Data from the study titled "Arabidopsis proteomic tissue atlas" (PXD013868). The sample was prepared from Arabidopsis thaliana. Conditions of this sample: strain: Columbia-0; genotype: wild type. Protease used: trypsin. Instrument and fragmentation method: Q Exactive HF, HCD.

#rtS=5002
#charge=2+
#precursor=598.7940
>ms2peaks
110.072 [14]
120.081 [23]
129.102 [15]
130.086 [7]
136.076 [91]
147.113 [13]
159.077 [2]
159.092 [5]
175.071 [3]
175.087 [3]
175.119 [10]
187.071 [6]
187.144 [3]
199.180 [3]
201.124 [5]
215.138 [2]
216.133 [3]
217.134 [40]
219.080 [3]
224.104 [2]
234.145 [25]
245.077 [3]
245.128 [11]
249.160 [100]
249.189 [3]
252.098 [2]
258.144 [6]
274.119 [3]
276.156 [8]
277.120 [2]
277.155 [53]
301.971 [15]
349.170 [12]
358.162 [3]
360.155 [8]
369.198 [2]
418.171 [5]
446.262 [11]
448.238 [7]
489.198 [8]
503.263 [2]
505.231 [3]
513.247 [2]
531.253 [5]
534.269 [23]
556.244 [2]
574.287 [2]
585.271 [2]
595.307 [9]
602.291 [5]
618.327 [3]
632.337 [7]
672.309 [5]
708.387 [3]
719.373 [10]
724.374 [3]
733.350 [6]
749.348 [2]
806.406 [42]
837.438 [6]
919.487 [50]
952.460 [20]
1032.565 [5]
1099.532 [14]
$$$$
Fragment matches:
y1	147.113
y2	234.145
y3	349.170
y4	448.238
y5	595.307
y6	708.387
y7	837.438
y8	952.460
y9	1099.532
b2	245.128
b3	360.155
b4	489.198
b5	602.291
b6	749.348
y1-H2O	129.102
y1-NH3	130.086
y2-H2O	216.133
a2	217.134
a5	574.287
int(DEL)	358.162
int(FDEL)	505.231
imm. F	120.081
Interpretation: PFDELFVDSK
Match probability: 99%
Not ruled out: none
Precursor error: -2.2 ppm; Precursor neutral mass: 1195.573 Da; Order taken from the database: none